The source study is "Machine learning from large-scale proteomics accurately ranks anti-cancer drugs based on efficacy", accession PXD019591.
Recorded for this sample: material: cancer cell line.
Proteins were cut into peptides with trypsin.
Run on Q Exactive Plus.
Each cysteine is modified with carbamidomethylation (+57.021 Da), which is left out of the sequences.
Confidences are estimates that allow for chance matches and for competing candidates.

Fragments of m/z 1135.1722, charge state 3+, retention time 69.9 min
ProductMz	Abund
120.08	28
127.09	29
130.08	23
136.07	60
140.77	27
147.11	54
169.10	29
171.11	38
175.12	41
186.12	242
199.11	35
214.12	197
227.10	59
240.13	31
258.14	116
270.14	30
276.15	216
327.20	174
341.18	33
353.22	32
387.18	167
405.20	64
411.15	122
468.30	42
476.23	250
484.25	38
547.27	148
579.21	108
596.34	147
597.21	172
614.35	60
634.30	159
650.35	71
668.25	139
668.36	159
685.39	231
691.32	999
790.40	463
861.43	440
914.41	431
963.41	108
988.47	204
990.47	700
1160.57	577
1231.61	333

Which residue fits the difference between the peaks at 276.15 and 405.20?
The gap is 129.05, which matches glutamate (E), residue mass 129.04.

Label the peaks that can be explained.
m/z 147.11: y1 +K
m/z 276.15: y2 +E
m/z 405.20: y3 +E
m/z 476.23: y4 +A
m/z 547.27: y5 +A
m/z 634.30: y6 +S
m/z 691.32: y7 +G
m/z 790.40: y8 +V
m/z 861.43: y9 +A
m/z 990.47: y10 +E
m/z 1160.57: y12 +GI
m/z 1231.61: y13 +A
m/z 963.41: y19(2+)
m/z 214.12: b2 +NV
m/z 327.20: b3 +L
m/z 614.35: b6 +SSL
m/z 685.39: b7 +A
m/z 130.08: y1-NH3
m/z 258.14: y2-H2O
m/z 387.18: y3-H2O
m/z 914.41: y19-H3PO4(2+)
m/z 596.34: b6-H2O
m/z 668.36: b7-NH3
m/z 186.12: a2
m/z 171.11: AV internal
m/z 199.11: EP-CO internal
m/z 227.10: EP internal

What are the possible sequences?
NVLSSLAVYAEDSEPES(+79.97)DGEAGIEAVGSAAEEK (98%)

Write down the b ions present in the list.
b2, b3, b6 and b7.

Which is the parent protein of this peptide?
SAP30-binding protein (SAP30BP, Q9UHR5), residues 6 to 38.

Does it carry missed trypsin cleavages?
No missed cleavages.

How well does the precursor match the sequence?
By calculation the m/z is 1135.1698, which means an error of +2.1 ppm.